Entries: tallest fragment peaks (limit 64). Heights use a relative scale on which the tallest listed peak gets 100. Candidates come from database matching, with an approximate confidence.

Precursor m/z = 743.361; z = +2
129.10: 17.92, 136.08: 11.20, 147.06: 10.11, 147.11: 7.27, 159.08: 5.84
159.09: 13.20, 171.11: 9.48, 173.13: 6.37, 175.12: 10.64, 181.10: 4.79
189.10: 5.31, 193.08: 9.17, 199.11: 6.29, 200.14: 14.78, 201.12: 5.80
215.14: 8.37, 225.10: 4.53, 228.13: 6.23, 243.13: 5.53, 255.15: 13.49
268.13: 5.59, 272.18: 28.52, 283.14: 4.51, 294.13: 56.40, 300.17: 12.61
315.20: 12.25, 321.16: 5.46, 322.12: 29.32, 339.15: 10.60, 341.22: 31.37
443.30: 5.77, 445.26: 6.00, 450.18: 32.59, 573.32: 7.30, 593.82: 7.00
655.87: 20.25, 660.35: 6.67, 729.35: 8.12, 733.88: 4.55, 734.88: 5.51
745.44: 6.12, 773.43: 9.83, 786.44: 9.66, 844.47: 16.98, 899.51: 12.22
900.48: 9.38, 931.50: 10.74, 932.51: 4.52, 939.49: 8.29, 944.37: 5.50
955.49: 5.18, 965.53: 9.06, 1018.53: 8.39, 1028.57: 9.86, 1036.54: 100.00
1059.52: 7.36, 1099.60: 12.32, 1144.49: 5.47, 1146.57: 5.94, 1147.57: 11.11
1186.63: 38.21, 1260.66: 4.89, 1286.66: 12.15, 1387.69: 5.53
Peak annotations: y2 at 193.08, y7 at 729.35, y9 at 939.49, y10 at 1036.54, b2 at 322.12, b3 at 450.18, y10-H2O at 1018.53, y11-NH3 at 1147.57, a1 at 147.06, a2 at 294.13, internal PPIH at 445.26, internal PPIHQ at 573.32, internal PPIHQS at 660.35
Peptide: C[Propionamide]FQPPIHQSLASS 40%
Precursor neutral mass: 1484.707 Da

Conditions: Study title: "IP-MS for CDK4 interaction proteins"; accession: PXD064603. The sample comes from Homo sapiens. Recorded for this sample: strain: HEK-293T; material: cells; genotype: Flag-CDK4 overexpression; treatment: anti-Flag immunoprecipitation; time: 48 h after transfection; extract: Flag M2-agarose pull-down, SDS-PAGE. Peptides were generated by digestion with trypsin. Acquired on Orbitrap Fusion Lumos with HCD.